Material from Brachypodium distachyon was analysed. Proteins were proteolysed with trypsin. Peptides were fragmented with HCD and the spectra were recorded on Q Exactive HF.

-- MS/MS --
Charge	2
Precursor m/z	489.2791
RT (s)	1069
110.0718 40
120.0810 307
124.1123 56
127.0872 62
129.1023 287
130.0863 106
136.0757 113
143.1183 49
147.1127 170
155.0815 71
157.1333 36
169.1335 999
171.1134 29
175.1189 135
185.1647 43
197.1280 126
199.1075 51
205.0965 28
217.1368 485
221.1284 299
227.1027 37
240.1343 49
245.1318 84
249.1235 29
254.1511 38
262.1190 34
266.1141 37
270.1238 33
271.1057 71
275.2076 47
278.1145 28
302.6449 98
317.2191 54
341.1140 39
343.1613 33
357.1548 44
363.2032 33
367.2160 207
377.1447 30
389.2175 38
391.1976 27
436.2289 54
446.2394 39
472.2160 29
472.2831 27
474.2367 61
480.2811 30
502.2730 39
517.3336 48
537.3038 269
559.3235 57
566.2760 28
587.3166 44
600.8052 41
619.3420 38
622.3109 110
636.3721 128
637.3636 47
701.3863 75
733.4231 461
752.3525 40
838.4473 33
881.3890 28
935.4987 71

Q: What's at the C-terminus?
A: Lysine (K)

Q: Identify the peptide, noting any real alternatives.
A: LMPVGYGIK (99%)

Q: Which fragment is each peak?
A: 217.1368 = a2, 733.4231 = y7, 129.1023 = y1-H2O, 537.3038 = y5, 367.2160 = y7^2, 147.1127 = y1, 636.3721 = y6, 136.0757 = imm Y, 130.0863 = y1-NH3, 245.1318 = b2, 474.2367 = internal PVGYG, 317.2191 = y3, 587.3166 = internal PVGYGI, 619.3420 = y6-NH3, 254.1511 = internal PVG, 480.2811 = y4, 278.1145 = internal GYG, 391.1976 = internal GYGI

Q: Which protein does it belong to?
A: Translation elongation factor EF1B beta/delta subunit guanine nucleotide exchange domain-containing protein (LOC100829465, I1GSE3), residues 176 to 184.